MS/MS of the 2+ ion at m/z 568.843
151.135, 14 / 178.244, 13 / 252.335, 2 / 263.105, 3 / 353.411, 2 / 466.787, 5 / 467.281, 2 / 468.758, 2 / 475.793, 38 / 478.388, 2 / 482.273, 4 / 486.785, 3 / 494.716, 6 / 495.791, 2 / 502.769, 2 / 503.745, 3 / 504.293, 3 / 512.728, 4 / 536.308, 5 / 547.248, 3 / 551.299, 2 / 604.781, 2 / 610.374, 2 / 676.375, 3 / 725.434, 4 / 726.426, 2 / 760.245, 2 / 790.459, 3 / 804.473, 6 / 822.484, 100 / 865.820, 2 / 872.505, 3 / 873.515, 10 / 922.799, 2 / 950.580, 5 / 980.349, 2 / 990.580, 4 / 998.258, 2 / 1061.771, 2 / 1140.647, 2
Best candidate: SVKPGAHLTVK
ID confidence: 95%
Elemental formula: C51H89N15O14
Calculated monoisotopic mass: 1135.6713 Da
Share of listed intensity explained: 62%
Cleavages seen: 5 of 10
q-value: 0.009
Protein: Heterogeneous nuclear ribonucleoprotein A3 (HNRNPA3, P51991)
Organism: Homo sapiens
Observed mass: 1135.671 Da
Residues whose order the peaks leave open: S1-V2, G5-L8, T9-V10
Peak annotations: y9-H2O^2 466.787; y9-NH3^2 467.281; y9^2 475.793; b10-H2O^2 486.785; b10^2 495.791; y7 725.434; b8 790.459; y8-H2O 804.473; y8 822.484; y9 950.580; b10 990.580

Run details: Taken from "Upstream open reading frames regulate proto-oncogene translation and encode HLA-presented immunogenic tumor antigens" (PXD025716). The analysed material came from Homo sapiens. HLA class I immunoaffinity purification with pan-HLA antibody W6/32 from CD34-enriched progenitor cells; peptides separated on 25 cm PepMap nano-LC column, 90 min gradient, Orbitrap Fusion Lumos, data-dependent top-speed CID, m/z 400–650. Experimental condition: material: CD34-enriched hematopoietic progenitor cells from mobilized blood; clinical group: benign (no hematological malignancy); extract: HLA class I peptides (W6/32 immunoaffinity); method: nano-LC-MS/MS, Orbitrap Fusion Lumos, CID, positive. A protease was not used on the sample before the peptides were measured. Fragmentation type: CID.